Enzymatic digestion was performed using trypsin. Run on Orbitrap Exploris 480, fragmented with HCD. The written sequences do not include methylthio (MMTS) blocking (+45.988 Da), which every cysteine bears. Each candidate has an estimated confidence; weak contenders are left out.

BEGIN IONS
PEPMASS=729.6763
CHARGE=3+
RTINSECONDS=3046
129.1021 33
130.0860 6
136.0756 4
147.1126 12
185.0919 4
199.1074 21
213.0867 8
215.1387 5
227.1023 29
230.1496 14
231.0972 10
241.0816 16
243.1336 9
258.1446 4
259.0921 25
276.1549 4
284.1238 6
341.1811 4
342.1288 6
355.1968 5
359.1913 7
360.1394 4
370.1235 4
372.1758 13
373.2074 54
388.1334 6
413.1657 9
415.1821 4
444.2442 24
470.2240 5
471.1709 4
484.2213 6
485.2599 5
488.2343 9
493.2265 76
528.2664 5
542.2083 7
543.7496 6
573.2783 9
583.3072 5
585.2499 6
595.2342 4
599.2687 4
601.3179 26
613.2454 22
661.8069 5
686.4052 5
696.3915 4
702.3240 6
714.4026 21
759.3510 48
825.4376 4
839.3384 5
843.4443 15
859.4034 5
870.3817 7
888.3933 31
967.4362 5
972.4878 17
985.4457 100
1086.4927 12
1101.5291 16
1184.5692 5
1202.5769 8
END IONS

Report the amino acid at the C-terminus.
Lysine, symbol K.

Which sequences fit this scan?
TKEEIIEEETPEGEEAPEK - 0.99

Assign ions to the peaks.
129.1021 → y(1)-H2O
130.0860 → y(1)-NH3
147.1126 → y(1)
199.1074 → TP internal
213.0867 → ET-H2O internal
215.1387 → EI-CO internal
227.1023 → PE internal
230.1496 → b(2)
231.0972 → ET internal
241.0816 → EE-H2O internal
243.1336 → EI internal
258.1446 → y(2)-H2O
259.0921 → EE internal
276.1549 → y(2)
284.1238 → PEG internal
341.1811 → b(3)-H2O
342.1288 → EET-H2O internal
355.1968 → y(3)-H2O
359.1913 → b(3)
360.1394 → EET internal
370.1235 → EEE-H2O internal
372.1758 → EEI internal
373.2074 → y(3)
388.1334 → EEE internal
413.1657 → PEGE internal
444.2442 → y(4)
470.2240 → b(4)-H2O
484.2213 → y(9)-H2O^2
485.2599 → EEII internal
488.2343 → b(4)
493.2265 → y(9)^2
542.2083 → PEGEE internal
543.7496 → y(10)^2
583.3072 → b(5)-H2O
599.2687 → y(11)-H2O^2
601.3179 → b(5)
613.2454 → PEGEEA internal
686.4052 → a(6)
696.3915 → b(6)-H2O
702.3240 → y(6)
714.4026 → b(6)
759.3510 → y(7)
825.4376 → b(7)-H2O
843.4443 → b(7)
870.3817 → y(8)-H2O
888.3933 → y(8)
967.4362 → y(9)-H2O
972.4878 → b(8)
985.4457 → y(9)
1086.4927 → y(10)
1101.5291 → b(9)
1184.5692 → b(10)-H2O
1202.5769 → b(10)

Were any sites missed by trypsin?
1 missed: after K2.

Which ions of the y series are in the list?
y1, y2, y3, y4, y6, y7, y8, y9 and y10.